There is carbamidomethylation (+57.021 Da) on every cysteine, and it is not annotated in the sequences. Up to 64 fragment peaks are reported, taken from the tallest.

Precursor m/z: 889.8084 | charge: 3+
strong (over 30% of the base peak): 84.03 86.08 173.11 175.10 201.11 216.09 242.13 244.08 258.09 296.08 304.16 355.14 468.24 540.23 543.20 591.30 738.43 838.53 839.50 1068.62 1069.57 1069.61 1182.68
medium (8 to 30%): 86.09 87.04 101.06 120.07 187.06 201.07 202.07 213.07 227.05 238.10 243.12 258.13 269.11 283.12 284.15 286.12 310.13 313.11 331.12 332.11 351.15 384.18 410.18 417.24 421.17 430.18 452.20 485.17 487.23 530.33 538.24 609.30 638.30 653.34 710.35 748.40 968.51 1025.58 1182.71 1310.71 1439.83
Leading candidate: NSQDGISLIQTAEGALTETHAILQ[Deamidated]R
Match confidence: 90%
Modifications: deamidation on Q24 | Formula: C112H187N33O42 | Calculated mass: 2666.3511 Da | Matched intensity: 11% | Precursor neutral mass: 2666.403 Da | Residues the ladder does not order: N1-E13, G14-L16, E18-T19, H20-A21, Q24-R25
Explained peaks: y2 = 304.16 | y3 = 417.24 | y4 = 530.33 | y6 = 738.43 | y8 = 968.51 | y9 = 1069.57 | y12 = 1310.71

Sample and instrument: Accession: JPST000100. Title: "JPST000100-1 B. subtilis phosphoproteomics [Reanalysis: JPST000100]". Source species: Bacillus subtilis. The proteins had been digested by trypsin. These spectra were measured on TripleTOF 5600.